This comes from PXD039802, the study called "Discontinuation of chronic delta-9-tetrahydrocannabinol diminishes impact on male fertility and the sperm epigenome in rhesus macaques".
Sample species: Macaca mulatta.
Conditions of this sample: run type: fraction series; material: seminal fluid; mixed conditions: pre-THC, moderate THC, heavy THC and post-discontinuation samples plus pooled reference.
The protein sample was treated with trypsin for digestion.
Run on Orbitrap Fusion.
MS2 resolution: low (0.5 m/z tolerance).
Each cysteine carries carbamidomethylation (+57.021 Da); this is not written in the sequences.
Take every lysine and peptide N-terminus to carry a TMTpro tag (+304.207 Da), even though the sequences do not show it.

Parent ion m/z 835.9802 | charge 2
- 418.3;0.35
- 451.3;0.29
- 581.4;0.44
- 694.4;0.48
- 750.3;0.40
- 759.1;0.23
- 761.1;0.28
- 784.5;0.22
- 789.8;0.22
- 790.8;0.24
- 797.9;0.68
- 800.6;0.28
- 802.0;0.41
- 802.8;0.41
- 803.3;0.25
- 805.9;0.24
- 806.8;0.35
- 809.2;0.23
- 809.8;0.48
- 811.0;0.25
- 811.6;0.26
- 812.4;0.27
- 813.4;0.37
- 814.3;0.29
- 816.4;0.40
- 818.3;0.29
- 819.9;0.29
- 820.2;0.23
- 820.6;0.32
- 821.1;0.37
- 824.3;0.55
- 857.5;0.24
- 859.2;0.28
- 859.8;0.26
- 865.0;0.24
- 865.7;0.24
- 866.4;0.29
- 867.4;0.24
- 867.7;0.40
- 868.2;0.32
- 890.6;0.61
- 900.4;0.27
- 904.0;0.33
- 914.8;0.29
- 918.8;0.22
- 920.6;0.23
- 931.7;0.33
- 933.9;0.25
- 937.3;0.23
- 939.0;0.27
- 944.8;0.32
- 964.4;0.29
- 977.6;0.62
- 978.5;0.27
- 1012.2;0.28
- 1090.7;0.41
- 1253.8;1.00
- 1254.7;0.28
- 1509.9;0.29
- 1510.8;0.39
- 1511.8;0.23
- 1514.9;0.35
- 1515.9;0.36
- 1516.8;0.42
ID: LYISGGFGGVALGR (strong, 90%)
Modifications: only the fixed ones | Intensity explained: 22% | Bond coverage: 4 of 13 | Observed mass: 1669.946 Da | Stretches of unproven order: G5-R14
Peak identities: 418.3 (b1+) | 581.4 (b2+) | 694.4 (b3+) | 820.6 (b5-H2O+) | 890.6 (y10+) | 977.6 (y11+) | 978.5 (y11+ isotope) | 1090.7 (y12+) | 1253.8 (y13+) | 1254.7 (y13+ isotope)